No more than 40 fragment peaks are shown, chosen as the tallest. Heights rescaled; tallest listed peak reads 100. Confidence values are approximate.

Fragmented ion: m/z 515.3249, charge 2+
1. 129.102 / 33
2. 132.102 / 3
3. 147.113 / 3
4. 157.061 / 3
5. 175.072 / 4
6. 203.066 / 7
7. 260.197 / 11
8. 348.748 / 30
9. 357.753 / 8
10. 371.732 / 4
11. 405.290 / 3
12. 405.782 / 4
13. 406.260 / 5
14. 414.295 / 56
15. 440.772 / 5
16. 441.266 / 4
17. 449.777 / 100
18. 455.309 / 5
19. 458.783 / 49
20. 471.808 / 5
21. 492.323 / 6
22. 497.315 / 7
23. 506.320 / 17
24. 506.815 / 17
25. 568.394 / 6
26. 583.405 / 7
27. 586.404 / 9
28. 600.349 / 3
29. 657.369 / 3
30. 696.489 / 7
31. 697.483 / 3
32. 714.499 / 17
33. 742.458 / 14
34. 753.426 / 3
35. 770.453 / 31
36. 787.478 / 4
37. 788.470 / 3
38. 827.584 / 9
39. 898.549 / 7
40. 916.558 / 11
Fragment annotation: y1 at 132.102; a2 at 175.072; b2 at 203.066; y2 at 260.197; y6(2+) at 357.753; y7-NH3(2+) at 405.782; y7(2+) at 414.295; b8-H2O(2+) at 440.772; b8-NH3(2+) at 441.266; b8(2+) at 449.777; LKRG internal at 455.309; y8(2+) at 471.808; precursor-H2O(2+) at 506.320; precursor-NH3(2+) at 506.815; y5 at 586.404; b5 at 600.349; b6 at 657.369; y6 at 714.499; a7 at 742.458; b7-NH3 at 753.426; b7 at 770.453; y7 at 827.584; b8 at 898.549
Possible sequences:
1) SDLKRGLKI (99%)
Mass error: +1.0 ppm | Share of listed intensity explained: 65% | Backbone bonds with an ion: 8 of 8 | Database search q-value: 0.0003 | Protein: Actin-related protein 10 (ACTR10, Q9NZ32) | Taxon: Homo sapiens | Observed mass: 1028.635 Da | Residues the ladder does not order: none

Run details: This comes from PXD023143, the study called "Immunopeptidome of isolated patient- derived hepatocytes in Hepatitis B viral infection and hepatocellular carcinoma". Species of origin: Homo sapiens. The sample: extract: HLA-I bound peptides (immunoprecipitation). A protease was not used on the sample before the peptides were measured. Data were collected with HCD fragmentation on Orbitrap Fusion Lumos.